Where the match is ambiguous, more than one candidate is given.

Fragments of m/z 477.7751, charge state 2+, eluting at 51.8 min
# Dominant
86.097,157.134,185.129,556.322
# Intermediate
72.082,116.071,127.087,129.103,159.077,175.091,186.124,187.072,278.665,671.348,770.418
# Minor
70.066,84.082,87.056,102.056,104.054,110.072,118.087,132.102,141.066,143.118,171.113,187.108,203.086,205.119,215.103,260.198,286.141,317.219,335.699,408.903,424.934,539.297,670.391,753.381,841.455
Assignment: LAVDPNRAV (confidence 0.98)
Modified residues: none
Formula: C41H71N13O13
Monoisotopic mass: 953.5294 Da
Precursor error: +6.5 ppm
Intensity explained: 63%
Bond coverage: 5 of 8
Protein: Nucleolar protein 16 (NOP16, Q9Y3C1)
Residues: 58-66
Species: Homo sapiens
Labelled peaks: 118.087: y1+ +V; 556.322: y5+; 278.665: y5++; 671.348: y6+ +D; 770.418: y7+ +V; 841.455: y8+ +A; 185.129: b2+ +LA; 171.113: y2-H2O+; 539.297: y5-NH3+; 157.134: a2+; 187.108: int VD-CO; 215.103: int VD; 286.141: int AVD; 70.066: imm. P; 72.082: imm. V; 86.097: imm. L/I; 87.056: imm. N

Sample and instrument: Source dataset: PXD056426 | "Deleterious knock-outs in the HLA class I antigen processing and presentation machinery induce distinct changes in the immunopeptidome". The sample derives from Homo sapiens. Recorded for this sample: strain: HAP1; material: cultured cells; extract: HLA class I immunopeptides (W6/32 immunoprecipitation). Protease treatment was omitted before the peptides were measured. Mass spectrometer Q Exactive HF, fragmentation HCD.